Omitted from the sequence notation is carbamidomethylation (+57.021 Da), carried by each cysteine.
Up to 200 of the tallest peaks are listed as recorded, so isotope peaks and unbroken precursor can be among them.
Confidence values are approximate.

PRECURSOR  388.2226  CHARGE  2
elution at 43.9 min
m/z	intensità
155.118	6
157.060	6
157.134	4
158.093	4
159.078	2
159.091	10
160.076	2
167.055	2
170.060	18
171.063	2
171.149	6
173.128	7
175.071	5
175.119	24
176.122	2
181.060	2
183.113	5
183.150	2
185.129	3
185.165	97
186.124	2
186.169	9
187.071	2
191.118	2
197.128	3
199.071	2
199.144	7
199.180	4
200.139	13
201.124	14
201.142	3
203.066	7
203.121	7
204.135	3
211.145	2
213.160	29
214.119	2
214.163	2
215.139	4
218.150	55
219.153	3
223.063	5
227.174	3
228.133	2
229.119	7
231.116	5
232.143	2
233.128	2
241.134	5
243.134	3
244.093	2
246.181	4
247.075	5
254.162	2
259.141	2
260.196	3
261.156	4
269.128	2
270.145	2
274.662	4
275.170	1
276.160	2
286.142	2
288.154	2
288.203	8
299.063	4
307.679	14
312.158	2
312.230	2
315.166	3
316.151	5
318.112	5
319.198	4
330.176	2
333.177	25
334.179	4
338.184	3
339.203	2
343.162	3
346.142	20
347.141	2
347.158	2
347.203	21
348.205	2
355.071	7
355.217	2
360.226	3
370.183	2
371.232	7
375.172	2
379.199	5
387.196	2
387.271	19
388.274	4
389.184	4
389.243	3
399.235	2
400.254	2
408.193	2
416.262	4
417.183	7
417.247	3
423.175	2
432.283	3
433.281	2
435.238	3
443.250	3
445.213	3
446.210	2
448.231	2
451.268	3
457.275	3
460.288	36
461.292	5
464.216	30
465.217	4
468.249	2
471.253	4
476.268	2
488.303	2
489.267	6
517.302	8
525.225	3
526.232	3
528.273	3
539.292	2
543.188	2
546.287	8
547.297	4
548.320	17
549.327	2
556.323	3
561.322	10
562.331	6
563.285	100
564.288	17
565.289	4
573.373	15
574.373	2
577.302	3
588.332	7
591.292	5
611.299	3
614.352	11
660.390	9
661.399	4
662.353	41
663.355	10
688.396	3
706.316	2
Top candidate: IVVMDAK (98%)
Molecular formula: C34H62N8O10S; Theoretical neutral mass: 774.4310 Da; Intensity explained: 50%; Bond coverage: 5 of 6; Source protein: Small ribosomal subunit protein bS16 (rpsP, O66523); Location: 20-26; Species: Aquifex aeolicus; Stretches of unproven order: A6-K7
Labelled peaks: y2 218.15; y3 333.18; y4 464.22; y5 563.29; y6 662.35; b2 213.16; b3 312.23; y2-H2O 200.14; y2-NH3 201.12; y3-H2O 315.17; y3-NH3 316.15; y4-H2O 446.21; a2 185.17; internal VV-CO 171.15; internal DA 187.07; internal VV 199.14; internal VM-CO 203.12; internal VM 231.12; internal MD 247.08; internal MDA 318.11; internal VMD 346.14; internal VMDA 417.18; internal VVMD 445.21; a2 isotope 186.17; y2-H2O isotope 201.14; b2 isotope 214.16; y2 isotope 219.15; y3 isotope 334.18; y4 isotope 465.22; y5 isotope 564.29; y5 2nd isotope 565.29; y6 isotope 663.36

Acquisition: The sample analysed here came from Aquifex aeolicus. Sample conditions: strain: VF5; material: cells; medium: SME mineral medium with thiosulfate under H2/CO2; time: late exponential phase; extract: total protein extract (5% SDS), S-Trap digestion. The proteins underwent trypsin digestion. Instrument: Q Exactive (fragmentation by HCD).